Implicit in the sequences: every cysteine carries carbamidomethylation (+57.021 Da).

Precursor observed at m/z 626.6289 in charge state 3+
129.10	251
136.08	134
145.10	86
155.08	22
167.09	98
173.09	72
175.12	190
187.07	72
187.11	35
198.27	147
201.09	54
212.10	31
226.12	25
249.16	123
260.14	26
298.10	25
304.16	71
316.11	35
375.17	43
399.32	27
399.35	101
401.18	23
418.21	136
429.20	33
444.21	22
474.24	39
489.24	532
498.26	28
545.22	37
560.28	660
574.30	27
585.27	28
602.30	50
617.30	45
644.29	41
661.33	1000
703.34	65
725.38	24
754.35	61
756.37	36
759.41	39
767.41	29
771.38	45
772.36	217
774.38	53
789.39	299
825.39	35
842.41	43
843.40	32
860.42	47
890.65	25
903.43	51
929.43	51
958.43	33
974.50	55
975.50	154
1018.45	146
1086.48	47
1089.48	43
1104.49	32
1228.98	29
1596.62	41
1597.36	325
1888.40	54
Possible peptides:
1. MKDVQTAEDAQTAANER (95%)
Formula: C74H124N24O31S
Calculated mass: 1876.8585 Da
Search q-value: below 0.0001
Order not shown by the fragments: M1-K2
What each peak is: internal TA-CO at 145.10; internal TA-H2O at 155.08; internal TA at 173.09; y1 at 175.12; internal DA at 187.07; internal AE at 201.09; b2 at 260.14; internal AED-H2O at 298.10; y2 at 304.16; internal AED at 316.11; b3 at 375.17; y3-NH3 at 401.18; y3 at 418.21; internal DVQT at 444.21; b4 at 474.24; y4 at 489.24; y5 at 560.28; a5 at 574.30; b5-NH3 at 585.27; b5 at 602.30; y6 at 661.33; b6 at 703.34; b7-H2O at 756.37; y7-H2O at 771.38; y7-NH3 at 772.36; b7 at 774.38; y7 at 789.39; y8-H2O at 842.41; y8-NH3 at 843.40; y8 at 860.42; b8 at 903.43; y9-NH3 at 958.43; b9 at 1018.45; y10-H2O at 1086.48; b10 at 1089.48; y10 at 1104.49

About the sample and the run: The sample was prepared from Schistosoma mansoni. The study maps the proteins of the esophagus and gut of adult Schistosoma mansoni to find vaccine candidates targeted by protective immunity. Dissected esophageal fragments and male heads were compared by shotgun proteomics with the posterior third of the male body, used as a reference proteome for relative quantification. Sample conditions: material: esophageal fragment; time: adult, 45 days after mouse infection. Protease: trypsin.